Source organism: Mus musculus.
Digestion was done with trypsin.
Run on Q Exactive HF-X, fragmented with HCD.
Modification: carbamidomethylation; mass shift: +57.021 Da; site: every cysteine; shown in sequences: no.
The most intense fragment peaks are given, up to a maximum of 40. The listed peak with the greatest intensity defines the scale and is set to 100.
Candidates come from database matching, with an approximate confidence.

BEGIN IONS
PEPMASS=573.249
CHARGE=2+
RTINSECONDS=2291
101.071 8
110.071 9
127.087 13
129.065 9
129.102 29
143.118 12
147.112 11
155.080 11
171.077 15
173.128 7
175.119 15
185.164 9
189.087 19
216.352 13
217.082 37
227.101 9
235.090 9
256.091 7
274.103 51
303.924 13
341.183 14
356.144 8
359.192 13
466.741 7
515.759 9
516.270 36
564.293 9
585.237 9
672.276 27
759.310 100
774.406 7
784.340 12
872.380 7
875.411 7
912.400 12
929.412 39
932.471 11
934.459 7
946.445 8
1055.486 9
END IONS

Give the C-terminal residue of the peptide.
That is arginine (R).

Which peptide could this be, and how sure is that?
TDGLSSCSYR (99%)

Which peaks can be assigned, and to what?
y1 +R 175.119
y4 +CSY 585.237
y5 +S 672.276
y6 +S 759.310
y8 +GL 929.412
b2 +TD 217.082
b3 +G 274.103
b3-H2O 256.091
a2 189.087

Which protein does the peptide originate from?
Beta-1,4-galactosyltransferase 4 (B4galt4, Q9JJ04), residues 314 to 323.

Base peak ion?
m/z 759.310 = y6; the last 6 residues (SSCSYR), charge 1+.

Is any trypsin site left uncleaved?
None were missed.